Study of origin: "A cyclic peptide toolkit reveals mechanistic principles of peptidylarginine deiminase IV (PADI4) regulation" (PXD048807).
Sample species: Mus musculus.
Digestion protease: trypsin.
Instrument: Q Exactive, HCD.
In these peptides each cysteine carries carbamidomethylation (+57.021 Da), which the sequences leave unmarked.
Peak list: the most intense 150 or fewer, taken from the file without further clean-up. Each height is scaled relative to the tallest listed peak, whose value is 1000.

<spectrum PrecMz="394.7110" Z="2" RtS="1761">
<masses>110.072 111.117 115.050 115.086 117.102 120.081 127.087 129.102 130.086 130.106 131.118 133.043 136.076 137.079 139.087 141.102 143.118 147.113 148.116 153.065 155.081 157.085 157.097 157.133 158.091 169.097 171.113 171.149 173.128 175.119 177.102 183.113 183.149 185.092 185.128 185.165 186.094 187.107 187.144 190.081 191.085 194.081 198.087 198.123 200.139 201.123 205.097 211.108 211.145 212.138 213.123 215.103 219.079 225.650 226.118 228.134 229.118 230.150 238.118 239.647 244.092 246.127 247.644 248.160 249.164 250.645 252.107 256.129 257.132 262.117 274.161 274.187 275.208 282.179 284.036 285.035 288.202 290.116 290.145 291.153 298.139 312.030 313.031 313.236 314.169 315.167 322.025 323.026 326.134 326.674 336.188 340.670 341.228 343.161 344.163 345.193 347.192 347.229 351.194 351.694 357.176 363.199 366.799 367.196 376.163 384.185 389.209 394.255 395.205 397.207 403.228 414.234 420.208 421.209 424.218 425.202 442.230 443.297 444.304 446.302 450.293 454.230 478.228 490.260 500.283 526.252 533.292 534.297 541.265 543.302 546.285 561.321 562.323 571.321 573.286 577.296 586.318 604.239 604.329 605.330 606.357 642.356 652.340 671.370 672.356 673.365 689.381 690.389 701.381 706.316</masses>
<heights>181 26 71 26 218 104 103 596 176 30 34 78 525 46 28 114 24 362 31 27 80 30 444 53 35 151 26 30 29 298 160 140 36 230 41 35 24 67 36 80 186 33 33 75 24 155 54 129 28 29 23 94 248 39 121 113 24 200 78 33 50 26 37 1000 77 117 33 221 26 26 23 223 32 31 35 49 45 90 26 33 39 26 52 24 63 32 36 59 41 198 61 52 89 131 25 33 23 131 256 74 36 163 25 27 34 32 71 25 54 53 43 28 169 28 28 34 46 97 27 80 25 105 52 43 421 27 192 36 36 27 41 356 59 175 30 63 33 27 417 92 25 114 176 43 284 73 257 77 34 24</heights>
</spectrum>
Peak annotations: 147.113 y1+ +K; 248.160 y2+ +T; 420.208 y4+ +GD; 533.292 y5+ +L; 604.329 y6+ +A; 701.381 y7+ +P; 351.194 y7++; 185.092 b2+ +SP; 256.129 b3+ +A; 541.265 b6+ +LGD; 129.102 y1-H2O+; 130.086 y1-NH3+; 230.150 y2-H2O+; 586.318 y6-H2O+; 238.118 b3-H2O+; 157.097 a2+; 228.134 a3+; 282.179 int. PAL; 357.176 int. ALGD; 454.230 int. PALGD; 130.106 y1-H2O+ isotope; 148.116 y1+ isotope; 186.094 b2+ isotope; 249.164 y2+ isotope; 257.132 b3+ isotope; 351.694 y7++ isotope; 421.209 y4+ isotope; 534.297 y5+ isotope; 605.330 y6+ isotope
Candidate: SPALGDTK (confidence 99%)
PTMs: none
Elemental formula: C33H57N9O13
Error: -0.2 ppm
Explained intensity: 35%
Bond coverage: 6 of 7
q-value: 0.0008
Neutral mass: 787.407 Da
Probable co-eluting peptide: M[Oxidation]AAPIDR (2+, m/z 395.20): 175.119 y1+; 219.079 b2+; 290.116 b3+; 290.145 y2+; 403.228 y3+; 500.283 y4+; 571.321 y5+; 642.356 y6+